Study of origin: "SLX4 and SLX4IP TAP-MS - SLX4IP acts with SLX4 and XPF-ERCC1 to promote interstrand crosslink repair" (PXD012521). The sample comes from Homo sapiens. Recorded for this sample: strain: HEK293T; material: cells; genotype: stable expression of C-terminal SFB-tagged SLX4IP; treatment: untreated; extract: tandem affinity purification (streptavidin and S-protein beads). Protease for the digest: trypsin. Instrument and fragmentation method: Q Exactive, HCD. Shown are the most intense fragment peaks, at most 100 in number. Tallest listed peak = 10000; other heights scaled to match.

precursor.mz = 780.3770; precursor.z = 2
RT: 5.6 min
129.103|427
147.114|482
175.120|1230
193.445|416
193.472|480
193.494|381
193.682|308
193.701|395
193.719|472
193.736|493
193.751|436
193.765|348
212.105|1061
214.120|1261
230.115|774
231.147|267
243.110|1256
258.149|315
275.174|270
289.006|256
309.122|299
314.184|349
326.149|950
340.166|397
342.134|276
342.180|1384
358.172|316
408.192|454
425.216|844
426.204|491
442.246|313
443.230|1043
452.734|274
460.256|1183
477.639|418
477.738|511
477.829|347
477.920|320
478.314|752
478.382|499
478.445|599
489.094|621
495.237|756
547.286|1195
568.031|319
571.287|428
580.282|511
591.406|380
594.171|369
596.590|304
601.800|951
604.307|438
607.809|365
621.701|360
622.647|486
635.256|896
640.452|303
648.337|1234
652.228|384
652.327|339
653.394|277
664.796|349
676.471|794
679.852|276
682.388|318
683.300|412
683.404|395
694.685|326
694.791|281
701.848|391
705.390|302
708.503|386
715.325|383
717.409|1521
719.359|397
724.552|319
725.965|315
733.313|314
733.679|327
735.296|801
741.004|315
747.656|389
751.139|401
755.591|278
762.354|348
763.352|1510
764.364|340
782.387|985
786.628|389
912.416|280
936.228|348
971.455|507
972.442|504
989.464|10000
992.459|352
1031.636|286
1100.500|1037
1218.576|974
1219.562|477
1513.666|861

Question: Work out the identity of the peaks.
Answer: 147.114 y1, 275.174 y2, 460.256 y4, 547.286 y5, 648.337 y6, 989.464 y9, 495.237 y9++, 1218.576 y11, 214.120 b2, 342.180 b3, 443.230 b4, 571.287 b5, 912.416 b8, 1100.500 b10, 129.103 y1-H2O, 258.149 y2-NH3, 442.246 y4-H2O, 971.455 y9-H2O, 972.442 y9-NH3, 425.216 b4-H2O, 426.204 b4-NH3, 314.184 a3, 212.105 internal QT-H2O, 230.115 internal QT, 243.110 internal NQ, 340.166 internal QTQ-H2O, 342.134 internal PED, 358.172 internal QTQ

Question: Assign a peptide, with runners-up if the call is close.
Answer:
  VNQTQPEDTSGQQK (0.99)

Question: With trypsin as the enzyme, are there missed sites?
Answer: None were missed.

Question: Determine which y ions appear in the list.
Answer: y1, y2, y4, y5, y6, y9 and y11.